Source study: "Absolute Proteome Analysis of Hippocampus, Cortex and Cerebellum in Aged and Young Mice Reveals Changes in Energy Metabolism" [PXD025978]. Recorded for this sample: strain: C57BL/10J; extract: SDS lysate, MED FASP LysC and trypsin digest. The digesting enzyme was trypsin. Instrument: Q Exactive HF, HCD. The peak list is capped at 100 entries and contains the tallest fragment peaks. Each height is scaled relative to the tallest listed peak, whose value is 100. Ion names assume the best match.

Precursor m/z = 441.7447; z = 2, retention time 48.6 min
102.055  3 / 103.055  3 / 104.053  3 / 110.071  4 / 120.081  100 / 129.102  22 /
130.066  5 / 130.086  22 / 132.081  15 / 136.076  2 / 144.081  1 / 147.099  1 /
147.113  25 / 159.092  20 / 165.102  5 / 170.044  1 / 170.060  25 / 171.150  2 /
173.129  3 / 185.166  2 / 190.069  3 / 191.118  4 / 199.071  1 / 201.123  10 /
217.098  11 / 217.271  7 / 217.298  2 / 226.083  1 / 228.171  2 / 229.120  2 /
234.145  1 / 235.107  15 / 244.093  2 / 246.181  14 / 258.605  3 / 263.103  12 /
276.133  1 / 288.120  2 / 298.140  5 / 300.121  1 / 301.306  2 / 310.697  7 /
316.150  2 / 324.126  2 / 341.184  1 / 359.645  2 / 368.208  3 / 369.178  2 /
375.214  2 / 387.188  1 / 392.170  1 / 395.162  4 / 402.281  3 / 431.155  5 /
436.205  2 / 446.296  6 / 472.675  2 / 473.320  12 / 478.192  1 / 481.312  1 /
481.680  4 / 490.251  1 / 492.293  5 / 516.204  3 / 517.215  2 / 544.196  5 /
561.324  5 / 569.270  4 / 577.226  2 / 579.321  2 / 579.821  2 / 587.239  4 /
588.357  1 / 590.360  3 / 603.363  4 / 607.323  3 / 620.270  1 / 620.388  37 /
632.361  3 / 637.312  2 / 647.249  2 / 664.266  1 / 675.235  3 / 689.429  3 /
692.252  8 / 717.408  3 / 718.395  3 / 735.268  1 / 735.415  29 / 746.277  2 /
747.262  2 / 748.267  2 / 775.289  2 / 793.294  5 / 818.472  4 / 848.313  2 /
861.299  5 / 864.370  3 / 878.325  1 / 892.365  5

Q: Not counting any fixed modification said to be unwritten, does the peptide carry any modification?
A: Negative.

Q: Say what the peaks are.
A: Imm-F = 120.081; y(1)-H2O = 129.102; y(1)-NH3 = 130.086; y(1) = 147.113; y(2)-H2O = 228.171; a(2) = 235.107; y(2) = 246.181; b(2) = 263.103; y(5) 2+ = 310.697; y(6) 2+ = 368.208; internal FAR = 375.214; y(3) = 402.281; y(4) = 473.320; y(5)-NH3 = 603.363; y(5) = 620.388; b(5) = 637.312; y(6)-H2O = 717.408; y(6) = 735.415

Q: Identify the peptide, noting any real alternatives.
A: FDFARVK - 0.99

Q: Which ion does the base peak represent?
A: Peak at m/z 120.081, assigned Imm-F: the immonium ion of phenylalanine.

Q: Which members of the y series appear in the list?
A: y1, y2, y3, y4, y5 and y6.

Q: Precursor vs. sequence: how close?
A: Calculated m/z 441.7452 implies an error of -1.2 ppm.

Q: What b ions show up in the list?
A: b2 and b5.